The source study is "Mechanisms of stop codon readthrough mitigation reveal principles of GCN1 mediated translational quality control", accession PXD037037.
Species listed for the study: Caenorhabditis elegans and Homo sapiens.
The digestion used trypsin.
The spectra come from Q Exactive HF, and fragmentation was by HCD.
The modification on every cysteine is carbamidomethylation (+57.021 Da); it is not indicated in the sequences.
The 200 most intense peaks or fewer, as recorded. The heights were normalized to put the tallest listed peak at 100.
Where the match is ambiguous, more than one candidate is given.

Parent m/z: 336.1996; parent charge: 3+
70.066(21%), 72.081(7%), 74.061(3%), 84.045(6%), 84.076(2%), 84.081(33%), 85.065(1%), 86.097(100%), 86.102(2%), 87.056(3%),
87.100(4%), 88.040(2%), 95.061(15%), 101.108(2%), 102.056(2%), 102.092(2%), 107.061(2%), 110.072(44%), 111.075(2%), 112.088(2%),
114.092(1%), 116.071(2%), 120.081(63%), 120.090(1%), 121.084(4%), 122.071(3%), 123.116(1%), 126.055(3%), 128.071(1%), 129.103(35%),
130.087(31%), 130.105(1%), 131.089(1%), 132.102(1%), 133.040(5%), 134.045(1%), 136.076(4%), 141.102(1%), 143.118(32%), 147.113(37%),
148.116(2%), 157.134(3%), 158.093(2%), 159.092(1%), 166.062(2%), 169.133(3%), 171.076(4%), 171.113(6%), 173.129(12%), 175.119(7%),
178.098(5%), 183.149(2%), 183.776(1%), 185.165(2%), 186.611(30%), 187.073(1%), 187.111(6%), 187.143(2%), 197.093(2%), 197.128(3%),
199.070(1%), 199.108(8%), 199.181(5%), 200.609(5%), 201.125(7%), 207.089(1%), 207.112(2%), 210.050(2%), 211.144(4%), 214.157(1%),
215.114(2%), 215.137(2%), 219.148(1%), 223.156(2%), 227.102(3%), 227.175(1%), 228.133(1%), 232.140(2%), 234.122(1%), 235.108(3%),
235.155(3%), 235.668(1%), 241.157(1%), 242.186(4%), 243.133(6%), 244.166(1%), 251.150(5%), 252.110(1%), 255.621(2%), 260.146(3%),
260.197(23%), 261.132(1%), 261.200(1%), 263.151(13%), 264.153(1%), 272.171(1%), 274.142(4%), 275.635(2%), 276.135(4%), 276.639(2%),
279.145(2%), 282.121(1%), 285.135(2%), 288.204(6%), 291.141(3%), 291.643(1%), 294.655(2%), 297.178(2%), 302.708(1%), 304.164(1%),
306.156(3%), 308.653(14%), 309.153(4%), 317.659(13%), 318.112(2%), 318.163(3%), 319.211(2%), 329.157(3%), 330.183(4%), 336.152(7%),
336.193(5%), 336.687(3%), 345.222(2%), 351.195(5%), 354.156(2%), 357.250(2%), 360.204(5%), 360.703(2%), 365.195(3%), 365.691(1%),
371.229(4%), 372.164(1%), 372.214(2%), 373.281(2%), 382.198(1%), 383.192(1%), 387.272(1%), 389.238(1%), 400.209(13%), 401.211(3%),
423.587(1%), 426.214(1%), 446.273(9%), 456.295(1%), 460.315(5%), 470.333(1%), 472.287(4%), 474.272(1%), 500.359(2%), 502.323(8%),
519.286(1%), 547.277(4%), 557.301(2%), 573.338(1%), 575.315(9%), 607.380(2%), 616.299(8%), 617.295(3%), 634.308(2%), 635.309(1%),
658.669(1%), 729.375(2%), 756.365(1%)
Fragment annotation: 147.113 y1 +K | 74.061 y1++ | 260.197 y2 +L | 373.281 y3 +L | 187.143 y3++ | 460.315 y4 +S | 547.277 b5 | 274.142 b5++ | 634.308 b6 +S | 317.659 b6++ | 129.103 y1-H2O | 130.087 y1-NH3 | 242.186 y2-H2O | 171.076 b2-H2O | 616.299 b6-H2O | 308.653 b6-H2O++ | 729.375 b7-H2O | 365.195 b7-H2O++ | 365.691 b7-NH3++ | 84.045 immonium E-H2O | 84.081 immonium K-NH3 | 86.097 immonium L/I | 101.108 immonium K | 102.056 immonium E | 87.100 immonium L/I isotope | 130.105 y1-H2O isotope | 131.089 y1-NH3 isotope | 148.116 y1 isotope | 261.200 y2 isotope | 309.153 b6-H2O++ isotope | 318.163 b6++ isotope | 635.309 b6 isotope
Candidate: STTEKSLLK (leaning, 75%) / something else (doubtful, 25%)